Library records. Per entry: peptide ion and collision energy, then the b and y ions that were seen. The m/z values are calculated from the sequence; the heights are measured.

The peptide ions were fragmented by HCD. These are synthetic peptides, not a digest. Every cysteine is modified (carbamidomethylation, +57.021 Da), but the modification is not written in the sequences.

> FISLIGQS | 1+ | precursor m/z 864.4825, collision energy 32
(234.108,205) = y2+
(261.160,879) = b2+
(291.130,145) = y3+
(348.192,1000) = b3+
(404.214,120) = y4+
(461.276,554) = b4+
(517.298,60) = y5+
(574.360,181) = b5+

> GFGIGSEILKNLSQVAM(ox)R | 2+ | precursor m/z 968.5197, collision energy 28
(175.119,260) = y1+
(205.097,60) = b2+
(262.119,270) = b3+
(322.154,80) = y2+
(375.203,150) = b4+
(393.191,360) = y3+
(432.224,70) = b5+
(492.260,200) = y4+
(519.256,60) = b6+
(620.318,250) = y5+
(648.299,200) = b7+
(707.350,370) = y6+
(709.395,110) = y12++
(752.911,130) = y13++
(761.383,350) = b8+
(781.422,480) = y14++
(820.435,210) = y7+
(837.964,140) = y15++
(866.475,400) = y16++
(874.467,340) = b9+
(934.477,1000) = y8+
(1002.562,120) = b10+
(1062.572,680) = y9+
(1116.605,140) = b11+
(1175.656,630) = y10+
(1229.689,140) = b12+
(1288.741,330) = y11+
(1316.721,80) = b13+
(1417.783,130) = y12+
(1504.815,90) = y13+
(1543.848,180) = b15+
(1561.837,310) = y14+

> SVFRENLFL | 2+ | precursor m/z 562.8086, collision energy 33
(132.102,210) = y1+
(187.108,90) = b2+
(279.170,310) = y2+
(367.185,40) = b6++
(423.727,40) = b7++
(490.277,30) = b4+
(619.320,40) = b5+
(733.363,590) = b6+
(791.441,30) = y6+
(846.447,1000) = b7+
(938.509,260) = y7+
(993.515,240) = b8+

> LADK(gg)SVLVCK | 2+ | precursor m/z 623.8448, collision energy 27
(147.113,210) = y1+
(185.128,230) = b2+
(300.155,130) = b3+
(307.143,1000) = y2+
(406.212,530) = y3+
(474.271,180) = y7++
(519.296,460) = y4+
(531.784,580) = y8++
(542.293,230) = b4+
(567.303,610) = y9++
(618.364,200) = y5+
(629.325,80) = b5+
(705.396,650) = y6+
(728.394,190) = b6+
(841.478,310) = b7+
(940.546,430) = b8+
(947.534,170) = y7+
(1062.561,410) = y8+
(1100.577,110) = b9+
(1133.598,190) = y9+

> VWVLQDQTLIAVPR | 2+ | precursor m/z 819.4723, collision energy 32
(175.119,130) = y1+
(272.172,570) = y2+
(286.155,1000) = b2+
(371.240,140) = y3+
(385.223,340) = b3+
(442.277,300) = y4+
(498.307,50) = b4+
(555.361,160) = y5+
(626.366,30) = b5+
(627.364,10) = y11++
(668.445,90) = y6+
(741.393,20) = b6+
(769.493,120) = y7+
(869.452,20) = b7+
(897.552,200) = y8+
(970.499,10) = b8+
(1012.579,380) = y9+
(1083.583,20) = b9+
(1140.637,450) = y10+
(1253.721,480) = y11+
(1352.790,260) = y12+

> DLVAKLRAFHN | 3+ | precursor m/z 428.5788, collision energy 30
(133.061,150) = y1+
(229.118,410) = b2+
(270.120,130) = y2+
(328.187,50) = b3+
(379.209,30) = y6++
(398.756,250) = b7++
(443.256,260) = y7++
(478.775,910) = y8++
(488.225,20) = y4+
(527.319,40) = b5+
(528.309,1000) = y9++
(576.338,20) = b10++
(584.851,20) = y10++
(644.326,30) = y5+
(757.410,100) = y6+
(885.505,60) = y7+
(956.542,30) = y8+

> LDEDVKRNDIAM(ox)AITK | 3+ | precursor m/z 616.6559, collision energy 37
(147.113,540) = y1+
(229.118,680) = b2+
(248.160,1000) = y2+
(358.161,100) = b3+
(361.245,200) = y3+
(432.282,200) = y4+
(473.188,130) = b4+
(485.751,50) = b8++
(543.265,220) = b9++
(572.256,20) = b5+
(574.808,80) = y10++
(599.807,50) = b10++
(635.325,110) = b11++
(638.856,110) = y11++
(650.354,190) = y6+
(688.390,130) = y12++
(708.843,60) = b12++
(744.362,110) = b13++
(745.903,200) = y13++
(763.438,60) = y7+
(810.425,240) = y14++
(867.938,340) = y15++
(970.495,60) = b8+
(1085.522,110) = b9+
(1198.606,20) = b10+
(1269.643,40) = b11+
(1487.716,40) = b13+

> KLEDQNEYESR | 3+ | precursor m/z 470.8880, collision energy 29
(175.119,230) = y1+
(242.186,110) = b2+
(262.151,600) = y2+
(371.229,220) = b3+
(391.194,920) = y3+
(486.256,200) = b4+
(554.257,1000) = y4+
(614.314,180) = b5+
(683.299,200) = y5+
(728.357,150) = b6+
(797.342,60) = y6+
(857.400,160) = b7+

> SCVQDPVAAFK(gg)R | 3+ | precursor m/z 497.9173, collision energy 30
(175.119,130) = y1+
(248.070,190) = b2+
(282.666,20) = y3++
(318.185,20) = y4++
(347.138,70) = b3+
(353.703,50) = y5++
(417.257,80) = y2+
(451.764,120) = y7++
(475.197,50) = b4+
(564.325,270) = y3+
(573.307,20) = y9++
(590.224,360) = b5+
(635.362,440) = y4+
(687.277,180) = b6+
(706.399,1000) = y5+
(786.345,60) = b7+
(805.468,60) = y6+
(902.521,130) = y7+
(1017.548,80) = y8+

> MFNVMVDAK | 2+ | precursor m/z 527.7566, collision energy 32
(147.113,90) = y1+
(218.150,410) = y2+
(279.116,350) = b2+
(333.177,310) = y3+
(393.159,300) = b3+
(432.245,270) = y4+
(492.228,80) = b4+
(563.286,560) = y5+
(623.268,10) = b5+
(662.354,340) = y6+
(776.397,1000) = y7+
(923.466,390) = y8+